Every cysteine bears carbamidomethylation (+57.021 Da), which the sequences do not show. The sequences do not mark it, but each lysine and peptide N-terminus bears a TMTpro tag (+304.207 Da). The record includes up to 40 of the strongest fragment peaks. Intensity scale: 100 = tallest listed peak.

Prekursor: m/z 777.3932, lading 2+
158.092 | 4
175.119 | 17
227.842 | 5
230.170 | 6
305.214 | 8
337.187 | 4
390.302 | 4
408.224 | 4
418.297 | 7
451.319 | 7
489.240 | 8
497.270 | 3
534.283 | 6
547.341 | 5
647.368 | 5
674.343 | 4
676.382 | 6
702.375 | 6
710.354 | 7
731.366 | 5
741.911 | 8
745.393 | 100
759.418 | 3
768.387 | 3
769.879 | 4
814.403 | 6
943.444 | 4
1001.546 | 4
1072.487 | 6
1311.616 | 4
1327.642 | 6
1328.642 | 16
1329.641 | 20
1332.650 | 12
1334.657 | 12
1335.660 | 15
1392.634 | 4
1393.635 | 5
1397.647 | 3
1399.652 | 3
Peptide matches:
#1 IEEM[Oxidation]LENAER: secure, 99%
Modifications: oxidation on M4
Theoretical neutral mass: 1552.7728 Da
From protein: Double-strand break repair protein MRE11 (MRE11, P49959)
Position in protein: 340-349
Species: Homo sapiens
Precursor neutral mass: 1552.772 Da
Order not fixed by the main ion series: L5-E6, N7-E9
Peak assignments:
* 745.393 = parent-CH4SO++
* 175.119 = y1
* 489.240 = y4
* 305.214 = tag ion
* 418.297 = b1
* 676.382 = b3
* 1072.487 = y9-CH4SO
* 814.403 = y7-CH4SO
* 731.366 = y6
* 547.341 = b2
* 943.444 = y8-CH4SO
* 158.092 = y1-NH3
* 390.302 = a1
* 1001.546 = b6-CH4SO
* 759.418 = b4-CH4SO
* 768.387 = parent-H2O++

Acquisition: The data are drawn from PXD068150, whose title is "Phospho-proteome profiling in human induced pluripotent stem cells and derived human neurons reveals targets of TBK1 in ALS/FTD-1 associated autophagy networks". Species sampled: Homo sapiens. Enzyme used for proteolysis: trypsin. Which fragmentation method? HCD.